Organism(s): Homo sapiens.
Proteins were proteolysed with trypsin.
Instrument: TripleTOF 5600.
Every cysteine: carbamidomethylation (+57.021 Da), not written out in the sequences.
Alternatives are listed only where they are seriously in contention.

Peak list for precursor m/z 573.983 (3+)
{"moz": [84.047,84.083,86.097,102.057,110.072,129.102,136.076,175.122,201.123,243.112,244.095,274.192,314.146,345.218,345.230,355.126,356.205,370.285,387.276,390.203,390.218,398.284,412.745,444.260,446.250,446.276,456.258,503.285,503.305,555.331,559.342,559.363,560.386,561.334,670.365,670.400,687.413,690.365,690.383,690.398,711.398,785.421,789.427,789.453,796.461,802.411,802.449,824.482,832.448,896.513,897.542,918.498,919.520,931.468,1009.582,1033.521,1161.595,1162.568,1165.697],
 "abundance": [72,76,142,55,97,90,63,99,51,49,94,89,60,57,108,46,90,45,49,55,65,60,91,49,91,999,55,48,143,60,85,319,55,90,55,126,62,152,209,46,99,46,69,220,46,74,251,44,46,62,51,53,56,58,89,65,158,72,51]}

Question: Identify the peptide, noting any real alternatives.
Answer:
- KLGVYEVEDQITAVR	99%

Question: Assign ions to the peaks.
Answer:
175.12 → y1
274.19 → y2
345.23 → y3
446.28 → y4
559.36 → y5
687.41 → y6
802.45 → y7
931.47 → y8
398.28 → b4
561.33 → b5
690.38 → b6
789.45 → b7
918.50 → b8
1033.52 → b9
1161.60 → b10
670.40 → y6-NH3
785.42 → y7-NH3
370.29 → a4
244.10 → DQ internal
84.08 → immonium K-NH3
86.10 → immonium L/I
102.06 → immonium E
136.08 → immonium Y

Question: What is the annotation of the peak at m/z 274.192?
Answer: m/z 274.192 is identified as y2, representing the last 2 residues (VR), charge 1+.

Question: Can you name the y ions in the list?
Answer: y1, y2, y3, y4, y5, y6, y7 and y8.